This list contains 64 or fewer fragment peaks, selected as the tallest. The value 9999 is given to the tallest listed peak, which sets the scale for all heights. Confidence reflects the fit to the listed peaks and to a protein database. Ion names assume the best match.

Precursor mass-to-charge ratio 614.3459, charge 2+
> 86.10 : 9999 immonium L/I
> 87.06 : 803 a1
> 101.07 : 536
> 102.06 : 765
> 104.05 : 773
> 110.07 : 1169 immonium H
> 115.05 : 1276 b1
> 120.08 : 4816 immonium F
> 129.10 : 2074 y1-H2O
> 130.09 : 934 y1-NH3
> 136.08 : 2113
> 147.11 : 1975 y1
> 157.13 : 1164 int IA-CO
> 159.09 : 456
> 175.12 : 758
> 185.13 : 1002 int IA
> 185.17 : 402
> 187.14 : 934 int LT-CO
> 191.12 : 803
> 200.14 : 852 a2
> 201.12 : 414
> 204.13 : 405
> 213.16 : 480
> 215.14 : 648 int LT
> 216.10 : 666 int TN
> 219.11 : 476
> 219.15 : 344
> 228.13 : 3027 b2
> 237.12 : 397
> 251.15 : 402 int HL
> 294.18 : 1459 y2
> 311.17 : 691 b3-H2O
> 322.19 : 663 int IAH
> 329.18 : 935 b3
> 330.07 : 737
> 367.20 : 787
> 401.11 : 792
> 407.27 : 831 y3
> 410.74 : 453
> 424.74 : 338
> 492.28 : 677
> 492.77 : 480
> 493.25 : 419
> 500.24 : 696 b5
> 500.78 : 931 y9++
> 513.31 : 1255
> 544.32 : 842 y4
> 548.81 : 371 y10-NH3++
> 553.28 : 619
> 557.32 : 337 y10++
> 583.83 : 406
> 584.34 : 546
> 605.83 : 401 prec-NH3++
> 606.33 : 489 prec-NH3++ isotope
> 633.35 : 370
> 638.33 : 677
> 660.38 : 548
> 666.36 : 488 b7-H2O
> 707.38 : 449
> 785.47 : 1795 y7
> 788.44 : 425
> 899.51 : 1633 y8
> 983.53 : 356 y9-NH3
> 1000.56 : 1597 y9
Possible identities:
#1 (+43.01)-ALTNGIAHLFK, probability 0.85
Modified residues: carbamylation on the N-terminus | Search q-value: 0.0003 | Protein match: Dihydrolipoyl dehydrogenase (NEMVEDRAFT_v1g177276, A7RFT6) | Protein positions: 135-145 | Taxon: Nematostella vectensis | Order not shown by the fragments: I6-A7

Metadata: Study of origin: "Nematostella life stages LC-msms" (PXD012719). Organism of origin: Nematostella vectensis. Digestion was done with trypsin. Measured on Q Exactive (HCD).